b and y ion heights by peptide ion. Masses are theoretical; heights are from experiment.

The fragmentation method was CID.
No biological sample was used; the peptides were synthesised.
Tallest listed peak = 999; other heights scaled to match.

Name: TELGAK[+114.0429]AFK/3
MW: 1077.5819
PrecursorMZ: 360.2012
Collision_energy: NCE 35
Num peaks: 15
147.11 40 y1
231.10 230 b2
294.18 80 y2
304.18 50 y4^2+
339.70 50 y5^2+
344.18 40 b3
365.22 80 y3
368.21 150 y6^2+
401.20 10 b4
424.75 999 y7^2+
472.24 20 b5
489.27 40 y8^2+
607.36 20 y4
678.39 10 y5
735.41 20 y6

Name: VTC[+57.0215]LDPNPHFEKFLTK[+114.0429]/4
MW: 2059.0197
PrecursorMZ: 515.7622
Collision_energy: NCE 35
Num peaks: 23
201.12 70 b2
261.16 20 y1
342.86 60 y7^3+
361.15 30 b3
362.20 20 y2
420.90 20 y9^3+
458.91 10 y10^3+
474.24 30 b4
475.29 10 y3
480.23 10 b12^3+
491.26 999 y11^3+
529.60 70 y12^3+
566.95 40 b14^3+
582.31 50 y8^2+
589.27 130 b5
591.27 20 b10^2+
620.64 919 y14^3+
630.84 50 y9^2+
654.32 70 y15^3+
687.86 20 y10^2+
736.39 220 y11^2+
793.90 120 y12^2+
850.44 20 y13^2+

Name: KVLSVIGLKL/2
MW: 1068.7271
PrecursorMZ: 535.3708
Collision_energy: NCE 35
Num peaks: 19
228.17 50 b2
260.20 140 y2
341.25 60 b3
373.28 40 y3
421.79 30 y8^2+
428.29 30 b4
430.30 120 y4
469.82 450 b9^2+
471.32 140 y9^2+
527.36 999 b5
543.39 70 y5
640.44 120 b6
642.45 50 y6
697.46 50 b7
729.49 180 y7
810.54 519 b8
842.57 460 y8
938.64 40 b9
941.64 310 y9

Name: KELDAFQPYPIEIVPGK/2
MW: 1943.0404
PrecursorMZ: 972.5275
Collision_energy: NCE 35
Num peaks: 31
301.19 290 y3
371.23 20 b3
400.26 70 y4
486.26 90 b4
513.34 40 y5
557.29 40 b5
642.38 40 y6
704.36 180 b6
716.36 50 b12^2+
755.47 10 y7
772.90 70 b13^2+
822.44 20 b14^2+
832.42 430 b7
843.96 10 y15^2+
852.52 160 y8
908.48 40 y16^2+
929.47 50 b8
1015.58 40 y9
1092.54 180 b9
1112.64 819 y10
1189.59 20 b10
1240.69 70 y11
1302.67 60 b11
1387.76 120 y12
1431.72 80 b12
1458.80 140 y13
1544.80 150 b13
1573.83 30 y14
1643.87 999 b14
1686.91 10 y15
1815.95 10 y16

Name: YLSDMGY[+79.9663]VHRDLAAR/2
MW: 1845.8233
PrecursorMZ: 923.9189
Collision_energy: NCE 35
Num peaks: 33
277.15 10 b2
317.19 10 y3
419.74 40 y7^2+
430.28 390 y4
469.27 40 y8^2+
545.30 140 y5
573.72 20 b9^2+
590.78 30 y9^2+
610.25 30 b5
619.30 40 y10^2+
667.28 10 b6
684.82 999 y11^2+
701.41 50 y6
742.33 90 y12^2+
765.83 30 b12^2+
785.85 210 y13^2+
801.34 50 b13^2+
836.86 90 b14^2+
838.46 100 y7
842.39 30 y14^2+
910.31 30 b7
937.53 60 y8
1009.37 20 b8
1146.43 90 b9
1180.56 10 y9
1237.58 40 y10
1302.53 30 b10
1368.62 20 y11
1417.56 160 b11
1530.64 50 b12
1570.68 10 y13
1601.68 30 b13
1672.72 30 b14

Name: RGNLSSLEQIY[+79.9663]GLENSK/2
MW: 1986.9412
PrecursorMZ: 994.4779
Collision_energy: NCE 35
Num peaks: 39
328.17 30 b3
348.19 90 y3
441.26 60 b4
477.23 90 y4
493.26 10 b9^2+
502.23 20 y8^2+
528.29 70 b5
549.80 20 b10^2+
590.31 30 y5
615.32 90 b6
630.78 20 y10^2+
647.34 190 y6
671.31 30 b11^2+
699.82 160 b12^2+
728.40 190 b7
730.84 10 y12^2+
756.37 10 b13^2+
774.35 10 y13^2+
820.89 20 b14^2+
857.45 470 b8
887.92 40 y15^2+
890.37 370 y7
921.43 140 b16^2+
985.51 999 b9
1003.45 70 y8
1098.59 629 b10
1260.55 70 y10
1341.62 350 b11
1373.63 60 y11
1398.64 100 b12
1460.67 90 y12
1511.73 260 b13
1547.70 80 y13
1640.77 320 b14
1660.78 20 y14
1754.81 110 b15
1774.83 70 y15
1831.85 10 y16
1841.84 30 b16

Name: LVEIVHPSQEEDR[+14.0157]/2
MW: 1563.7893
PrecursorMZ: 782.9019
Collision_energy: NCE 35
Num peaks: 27
304.16 60 y2
342.20 120 b3
433.20 30 y3
437.70 30 y7^2+
455.29 130 b4
506.23 130 y8^2+
554.35 80 b5
555.76 80 y9^2+
562.25 20 y4
566.80 10 b10^2+
612.30 110 y10^2+
631.32 30 b11^2+
676.83 200 y11^2+
688.84 20 b12^2+
690.31 80 y5
691.41 440 b6
726.36 130 y12^2+
777.34 50 y6
874.39 999 y7
875.50 230 b8
1011.45 569 y8
1110.52 190 y9
1132.60 20 b10
1223.60 20 y10
1261.64 50 b11
1352.64 20 y11
1376.67 60 b12